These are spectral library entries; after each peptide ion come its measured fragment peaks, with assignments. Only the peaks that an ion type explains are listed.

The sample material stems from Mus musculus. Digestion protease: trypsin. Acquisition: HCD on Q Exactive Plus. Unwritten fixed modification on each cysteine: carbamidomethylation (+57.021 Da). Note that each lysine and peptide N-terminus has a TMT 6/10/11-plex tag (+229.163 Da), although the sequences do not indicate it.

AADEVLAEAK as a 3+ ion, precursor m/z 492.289
102.0552 18 immonium E
157.1331 9 internal LA-CO
173.0917 15 internal AE-CO
183.0759 5 internal AE-H2O
185.1282 8 internal LA
187.0706 2 internal AD
201.0864 13 internal AE
201.1231 1 internal EV-CO
224.1601 1 y(2)++
229.1182 3 internal EV
230.1696 79 whole tag
245.0757 2 internal DE
301.2064 12 b(1)
372.2434 6 b(2)
376.2747 70 y(1)
447.3119 56 y(2)
487.2704 41 b(3)
558.3414 8 y(3)-H2O
576.3544 35 y(3)
588.3182 17 a(4)
616.3123 100 b(4)
647.3899 31 y(4)
687.3851 13 a(5)
715.3799 76 b(5)
760.4725 5 y(5)
800.4695 1 a(6)
828.4639 13 b(6)
Posterior probability: 0.99

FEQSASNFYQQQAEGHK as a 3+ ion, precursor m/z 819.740
101.0711 13 immonium Q
110.0713 18 immonium H
120.0806 73 immonium F
136.0753 74 immonium Y
167.0921 5 internal GH-CO
195.0872 5 internal GH
202.0816 10 internal SN
230.1694 100 whole tag
257.1235 11 internal QQ
257.1701 22 y(2)++
285.6809 12 y(3)++
292.1283 15 internal YQ
349.1491 5 internal SNF
350.2011 7 y(4)++
376.2744 76 y(1)
377.2378 15 b(1)
385.7204 7 y(5)++
440.7444 5 y(6)-H2O++
441.2359 8 y(6)-NH3++
478.2841 4 a(2)
505.2636 9 y(7)-NH3++
506.2801 21 b(2)
513.3329 28 y(2)
568.8003 4 y(8)-H2O++
569.2966 6 y(8)-NH3++
570.3541 51 y(3)
634.3373 22 b(3)
681.3818 9 y(4)-H2O
699.3987 28 y(4)
703.3564 8 b(4)-H2O
721.3675 23 b(4)
770.4329 41 y(5)
774.3945 5 b(5)-H2O
792.4048 28 b(5)
861.4271 9 b(6)-H2O
879.4386 20 b(6)
880.4769 6 y(6)-H2O
881.4611 14 y(6)-NH3
898.4910 12 y(6)
965.4819 6 a(7)
975.4680 6 b(7)-H2O
993.4799 47 b(7)
1009.5200 12 y(7)-NH3
1026.5488 7 y(7)
1112.5529 9 a(8)
1137.5806 9 y(8)-NH3
1140.5474 38 b(8)
1275.6125 6 a(9)
1303.6144 13 b(9)
1431.6699 8 b(10)
Posterior probability: 0.99

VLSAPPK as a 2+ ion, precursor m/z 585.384
169.0968 1 internal AP
230.1693 100 whole tag
301.2424 30 a(1)
329.2372 41 b(1)
376.2742 49 y(1)
414.3275 3 a(2)
442.3211 19 b(2)
473.3264 25 y(2)
501.3594 4 a(3)
511.3430 5 b(3)-H2O
529.3529 28 b(3)
552.3725 3 y(3)-H2O
570.3792 70 y(3)
572.3951 7 a(4)
582.3779 7 b(4)-H2O
600.3892 26 b(4)
624.3916 1 y(4)-NH3
641.4157 10 y(4)
697.4447 2 b(5)
728.4478 7 y(5)
841.5297 11 y(6)
Posterior probability: 0.99